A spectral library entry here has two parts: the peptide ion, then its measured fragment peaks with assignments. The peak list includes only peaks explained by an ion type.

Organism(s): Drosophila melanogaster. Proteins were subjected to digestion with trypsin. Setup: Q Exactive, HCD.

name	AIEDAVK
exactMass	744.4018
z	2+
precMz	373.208
# mz,Height (%),Ion
101.1078,2,Imm-K
102.0553,4,Imm-E
129.1022,30,y(1)-H2O
130.0862,33,y(1)-NH3
143.1176,7,int(AV-CO)
147.1126,59,y(1)
157.1333,100,a(2)
171.1127,2,int(AV)
185.1283,8,b(2)
187.0714,5,int(DA)
215.1385,3,int(IE-CO)
217.0822,3,int(ED-CO)
227.0655,7,int(ED-H2O)
228.1714,3,y(2)-H2O
243.1333,2,int(IE)
245.0764,31,int(ED)
246.1809,17,y(2)
286.1416,2,int(DAV)
298.1028,15,int(EDA-H2O)
316.1132,39,int(EDA)
317.2178,14,y(3)
358.1601,5,int(IED)
401.2009,1,a(4)
415.1820,3,int(EDAV)
429.1983,3,b(4)
432.2447,9,y(4)
543.2755,8,y(5)-H2O
561.2877,23,y(5)
674.3735,3,y(6)
//
Estimated probability: 0.99

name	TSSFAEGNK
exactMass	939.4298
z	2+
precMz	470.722
# mz,Height (%),Ion
102.0554,8,Imm-E
120.0811,53,Imm-F
129.1024,100,y(1)-H2O
130.0864,26,y(1)-NH3
147.1130,41,y(1)
161.0922,85,a(2)
171.0766,40,b(2)-H2O
189.0871,27,b(2)
244.1296,14,y(2)-NH3
258.1095,20,b(3)-H2O
261.1556,22,y(2)
301.1506,8,y(3)-NH3
304.1284,7,int(SSF-H2O)
306.1462,12,int(SFA)
318.1773,56,y(3)
322.1400,9,int(SSF)
429.2116,21,y(4)-H2O
447.2205,23,y(4)
518.2575,46,y(5)
665.3285,17,y(6)
752.3644,16,y(7)
//
Estimated probability: 0.99

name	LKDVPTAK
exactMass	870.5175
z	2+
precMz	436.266
# mz,Height (%),Ion
101.1076,1,Imm-K
129.1024,100,y(1)-H2O
130.0867,9,y(1)-NH3
147.1128,12,y(1)
200.1396,3,y(2)-H2O
218.1501,14,y(2)
225.1605,2,b(2)-NH3
242.1850,2,b(2)
249.1598,6,y(5)-H2O²⁺
252.1345,9,int(PTA-H2O)
270.1447,6,int(PTA)
301.1867,3,y(3)-H2O
319.1979,6,y(3)
343.2003,2,int(KDV)
357.2137,3,b(3)
398.2406,9,y(4)-H2O
416.2505,40,y(4)
497.3089,1,y(5)-H2O
515.3202,8,y(5)
612.3356,1,y(6)-H2O
630.3470,11,y(6)
758.4440,3,y(7)
//
Estimated probability: 0.99

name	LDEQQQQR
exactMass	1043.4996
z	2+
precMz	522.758
# mz,Height (%),Ion
175.1198,100,y(1)
201.1244,66,a(2)
229.1193,31,b(2)
303.1793,53,y(2)
559.2963,44,y(4)
670.3346,35,y(5)-NH3
816.3951,53,y(6)
931.4281,39,y(7)
//
Estimated probability: 0.99

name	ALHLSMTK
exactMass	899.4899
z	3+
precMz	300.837
# mz,Height (%),Ion
101.1080,4,Imm-K
104.0533,16,Imm-M
110.0719,86,Imm-H
129.1026,77,y(1)-H2O
130.0867,74,y(1)-NH3
147.1131,100,y(1)
157.1342,10,a(2)
230.1503,11,y(2)-H2O
248.1610,34,y(2)
290.1612,7,y(5)²⁺
304.1748,7,b(3)-H2O
320.1307,3,int(SMT)
320.1718,5,int(HLS-H2O)
322.1876,12,b(3)
338.1837,9,int(HLS)
358.6931,8,y(6)²⁺
379.2019,8,y(3)
466.2349,13,y(4)
579.3202,12,y(5)
//
Estimated probability: 0.99

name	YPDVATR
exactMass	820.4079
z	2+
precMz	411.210
# mz,Height (%),Ion
112.0870,4,Imm-R-NH3
136.0758,100,Imm-Y
158.0923,14,y(1)-NH3
173.0922,5,int(AT)
175.1193,36,y(1)
185.0918,21,int(PD-CO)
213.0877,28,int(PD)
259.1403,15,y(2)-NH3
276.1685,6,y(2)
312.1551,8,int(PDV)
329.6781,7,y(6)²⁺
330.1772,12,y(3)-NH3
347.2036,20,y(3)
446.2721,63,y(4)
561.2995,83,y(5)
658.3558,26,y(6)
//
Estimated probability: 0.99